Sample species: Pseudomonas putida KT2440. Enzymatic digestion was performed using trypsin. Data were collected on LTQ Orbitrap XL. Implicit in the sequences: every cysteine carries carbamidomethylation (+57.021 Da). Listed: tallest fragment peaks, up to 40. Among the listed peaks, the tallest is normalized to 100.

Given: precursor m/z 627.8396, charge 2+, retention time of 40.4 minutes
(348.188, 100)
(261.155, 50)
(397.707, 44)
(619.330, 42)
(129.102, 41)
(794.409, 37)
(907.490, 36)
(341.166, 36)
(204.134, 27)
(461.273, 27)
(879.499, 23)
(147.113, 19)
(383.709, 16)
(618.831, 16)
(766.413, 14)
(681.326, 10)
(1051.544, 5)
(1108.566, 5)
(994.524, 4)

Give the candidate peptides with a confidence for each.
#1 RMGHAGAIISGGK [99%]

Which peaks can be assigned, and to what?
129.102 y1-H2O, 147.113 y1, 204.134 y2, 261.155 y3, 341.166 b7++, 348.188 y4, 397.707 b8++, 461.273 y5, 618.831 precursor-H2O++, 619.330 precursor-NH3++, 681.326 b7, 766.413 a8, 794.409 b8, 879.499 a9, 907.490 b9, 994.524 b10, 1051.544 b11, 1108.566 b12

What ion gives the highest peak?
At m/z 348.188 the ion is y4, which denotes the last 4 residues (SGGK), charge 1+.